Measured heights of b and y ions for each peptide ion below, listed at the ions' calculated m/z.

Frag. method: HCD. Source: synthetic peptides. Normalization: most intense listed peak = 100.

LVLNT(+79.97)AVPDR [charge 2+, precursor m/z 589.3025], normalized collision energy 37
	175.119 ... 68 [y1]
	213.160 ... 58 [b2]
	290.146 ... 6 [y2]
	387.199 ... 100 [y3]
	486.267 ... 29 [y4]
	557.304 ... 38 [y5]
	965.445 ... 15 [y8]
	1064.514 ... 13 [y9]

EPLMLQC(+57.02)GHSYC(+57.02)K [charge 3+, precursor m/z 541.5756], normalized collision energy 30
	147.113 ... 9 [y1]
	307.143 ... 10 [y2]
	347.652 ... 2 [y5²⁺]
	376.163 ... 2 [y6²⁺]
	456.179 ... 17 [y7²⁺]
	470.207 ... 5 [y3]
	520.208 ... 23 [y8²⁺]
	557.239 ... 13 [y4]
	576.750 ... 100 [y9²⁺]
	577.260 ... 21 [b10²⁺]
	642.270 ... 61 [y10²⁺]
	694.298 ... 6 [y5]
	698.812 ... 29 [y11²⁺]
	751.319 ... 16 [y6]
	911.350 ... 41 [y7]
	1039.408 ... 10 [y8]
	1152.492 ... 3 [y9]

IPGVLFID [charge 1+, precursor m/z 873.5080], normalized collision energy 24
	211.144 ... 3 [b2]
	247.129 ... 4 [y2]
	367.234 ... 47 [b4]
	394.197 ... 3 [y3]
	480.318 ... 44 [b5]
	507.281 ... 8 [y4]
	627.386 ... 92 [b6]
	663.371 ... 3 [y6]
	740.471 ... 100 [b7]
	760.424 ... 36 [y7]

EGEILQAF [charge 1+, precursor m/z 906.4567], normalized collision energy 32
	166.086 ... 31 [y1]
	187.071 ... 20 [b2]
	316.114 ... 100 [b3]
	365.182 ... 34 [y3]
	429.198 ... 64 [b4]
	542.282 ... 16 [b5]
	670.341 ... 9 [b6]
	741.378 ... 12 [b7]

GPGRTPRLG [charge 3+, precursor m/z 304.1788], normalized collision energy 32
	155.081 ... 4 [b2]
	189.123 ... 5 [y2]
	221.642 ... 1 [y4²⁺]
	345.224 ... 4 [y3]
	350.217 ... 7 [y6²⁺]
	378.727 ... 100 [y7²⁺]
	427.254 ... 12 [y8²⁺]
	442.277 ... 29 [y4]
	543.325 ... 14 [y5]